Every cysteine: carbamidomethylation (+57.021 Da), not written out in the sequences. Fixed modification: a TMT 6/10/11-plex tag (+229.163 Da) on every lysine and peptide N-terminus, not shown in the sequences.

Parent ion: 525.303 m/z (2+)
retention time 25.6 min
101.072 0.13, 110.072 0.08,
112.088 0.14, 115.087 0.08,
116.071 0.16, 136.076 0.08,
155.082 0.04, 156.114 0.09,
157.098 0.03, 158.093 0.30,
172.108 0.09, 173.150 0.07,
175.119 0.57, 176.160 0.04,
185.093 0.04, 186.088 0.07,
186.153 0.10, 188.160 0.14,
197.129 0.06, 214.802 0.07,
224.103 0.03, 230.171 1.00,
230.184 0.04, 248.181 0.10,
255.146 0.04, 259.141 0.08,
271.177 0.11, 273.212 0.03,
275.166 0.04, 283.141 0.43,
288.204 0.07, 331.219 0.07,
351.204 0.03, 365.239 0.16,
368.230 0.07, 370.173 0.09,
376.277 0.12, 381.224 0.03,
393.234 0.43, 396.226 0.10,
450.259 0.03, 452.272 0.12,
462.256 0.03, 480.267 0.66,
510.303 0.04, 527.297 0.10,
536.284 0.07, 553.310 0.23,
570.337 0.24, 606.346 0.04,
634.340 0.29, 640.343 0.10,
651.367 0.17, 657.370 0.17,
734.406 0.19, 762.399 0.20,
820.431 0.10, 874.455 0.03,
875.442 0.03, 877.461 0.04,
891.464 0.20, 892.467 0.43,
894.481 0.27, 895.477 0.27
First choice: YSPGQLR (98%)
Formula: C44[13C]4H77N12[15N]O13
Theoretical neutral mass: 1048.5868 Da
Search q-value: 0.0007
Source protein: Matrix-remodeling-associated protein 7 (Mxra7, Q9CZH7)
Residues: 117-123
Precursor neutral mass: 1048.591 Da
Residues the ladder does not order: P3-G4
Peak annotations:
230.17	whole tag
480.27	b2
175.12	y1
393.23	b1
283.14	internal PGQ
158.09	y1-17
634.34	b4
570.34	y5
553.31	y5-17
762.40	b5
734.41	a5
657.37	y6
365.24	a1
112.09	imm. R-17
101.07	imm. Q
452.27	a2
271.18	y2-17
640.34	y6-17
396.23	internal PGQL
370.17	internal SPGQ
136.08	imm. Y
288.20	y2
606.35	a4
462.26	b2-18

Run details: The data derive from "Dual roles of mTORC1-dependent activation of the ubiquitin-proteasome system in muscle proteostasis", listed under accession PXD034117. The biological material was derived from Mus musculus. Experimental condition: material: skeletal muscle. Enzyme: trypsin. Spectrometer: Q Exactive HF.